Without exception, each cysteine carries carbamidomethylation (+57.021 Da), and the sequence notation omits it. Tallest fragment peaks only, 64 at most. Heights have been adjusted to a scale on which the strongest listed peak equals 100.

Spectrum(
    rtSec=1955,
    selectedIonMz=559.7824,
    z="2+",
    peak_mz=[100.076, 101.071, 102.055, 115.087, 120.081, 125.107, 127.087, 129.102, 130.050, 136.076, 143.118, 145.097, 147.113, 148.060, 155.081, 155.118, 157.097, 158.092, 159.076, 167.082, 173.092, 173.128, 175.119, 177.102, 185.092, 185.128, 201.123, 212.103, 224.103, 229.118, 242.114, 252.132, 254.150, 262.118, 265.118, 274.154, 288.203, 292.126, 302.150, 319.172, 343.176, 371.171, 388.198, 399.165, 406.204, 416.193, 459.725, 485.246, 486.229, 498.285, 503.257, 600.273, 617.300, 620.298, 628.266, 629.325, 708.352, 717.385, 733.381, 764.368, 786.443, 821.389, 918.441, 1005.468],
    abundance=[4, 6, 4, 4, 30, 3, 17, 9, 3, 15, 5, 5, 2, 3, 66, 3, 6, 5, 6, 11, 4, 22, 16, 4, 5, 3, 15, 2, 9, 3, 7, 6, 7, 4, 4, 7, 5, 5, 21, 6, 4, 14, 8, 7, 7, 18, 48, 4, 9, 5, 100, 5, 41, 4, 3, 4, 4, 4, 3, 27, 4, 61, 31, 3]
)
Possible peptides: {"LSPGFNPSGSR": 0.99}
PTMs: none
Bond coverage: 9 of 10
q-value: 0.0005
Order not shown by the fragments: G9-S10
Annotated peaks: 503.257 [y5], 155.081 [internal PG], 821.389 [y8], 459.725 [y9²⁺], 617.300 [y6], 918.441 [y9], 120.081 [imm. F], 764.368 [y7], 173.128 [a2], 302.150 [y3-NH3], 416.193 [internal PGFN], 127.087 [internal PG-CO], 175.119 [y1], 201.123 [b2], 167.082 [internal SP-H2O], 224.103 [internal SPG-H2O], 486.229 [y5-NH3], 388.198 [y4-H2O], 406.204 [y4], 242.114 [internal SPG], 157.097 [internal SP-CO], 252.132 [y5²⁺], 319.172 [y3], 185.092 [internal SP], 600.273 [y6-NH3], 158.092 [y1-NH3], 485.246 [y5-H2O], 262.118 [internal FN], 1005.468 [y10], 212.103 [internal NP]

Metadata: This sample is of Synechococcus elongatus PCC 7942 = FACHB-805 origin. Isolated thylakoid membranes digested in-solution with trypsin (Rapigest, ammonium bicarbonate), C18 StageTip desalting; nanoLC-MS/MS on a Q Exactive in data-dependent top-10 mode; label-free quantification in Progenesis QI. Enzyme used for proteolysis: trypsin. Mass spectrometer used: Q Exactive.